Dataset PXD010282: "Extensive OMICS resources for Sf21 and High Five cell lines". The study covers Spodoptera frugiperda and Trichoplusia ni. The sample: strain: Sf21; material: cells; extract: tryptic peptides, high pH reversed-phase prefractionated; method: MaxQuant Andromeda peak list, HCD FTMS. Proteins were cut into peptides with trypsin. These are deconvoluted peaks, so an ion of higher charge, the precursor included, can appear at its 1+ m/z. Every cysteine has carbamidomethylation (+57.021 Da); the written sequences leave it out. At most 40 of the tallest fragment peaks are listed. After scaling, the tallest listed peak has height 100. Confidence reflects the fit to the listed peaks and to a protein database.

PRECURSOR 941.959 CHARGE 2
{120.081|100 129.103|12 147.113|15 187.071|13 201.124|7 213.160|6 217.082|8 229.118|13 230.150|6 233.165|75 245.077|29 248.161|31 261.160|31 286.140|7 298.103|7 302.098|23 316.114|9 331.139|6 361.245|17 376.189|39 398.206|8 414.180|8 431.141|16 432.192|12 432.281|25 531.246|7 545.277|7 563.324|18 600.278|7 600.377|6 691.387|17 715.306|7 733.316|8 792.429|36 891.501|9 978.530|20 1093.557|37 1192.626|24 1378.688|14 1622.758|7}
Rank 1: FLDEGEVDSVTGAMAITK [near certain]
Modified residues: none; Elemental formula: C81H131N19O30S; Matched intensity: 89%; Bond coverage: 14 of 17; Observed mass: 1881.903 Da; Residues the ladder does not order: F1-L2, G5-E6, G12-A13
What each peak is:
* 120.081 = imm F
* 129.103 = y1-H2O
* 147.113 = y1
* 187.071 = internal EG
* 201.124 = internal VT
* 217.082 = internal DE-CO
* 229.118 = internal LD
* 230.150 = y2-H2O
* 233.165 = a2
* 245.077 = internal DE
* 248.161 = y2
* 261.160 = b2
* 286.140 = internal GEV
* 298.103 = internal EGE-H2O
* 302.098 = internal DEG
* 316.114 = internal EGE
* 361.245 = y3
* 376.189 = b3
* 431.141 = internal DEGE
* 432.281 = y4
* 563.324 = y5
* 691.387 = y7
* 792.429 = y8
* 891.501 = y9
* 978.530 = y10
* 1093.557 = y11
* 1192.626 = y12
* 1378.688 = y14
* 1622.758 = y16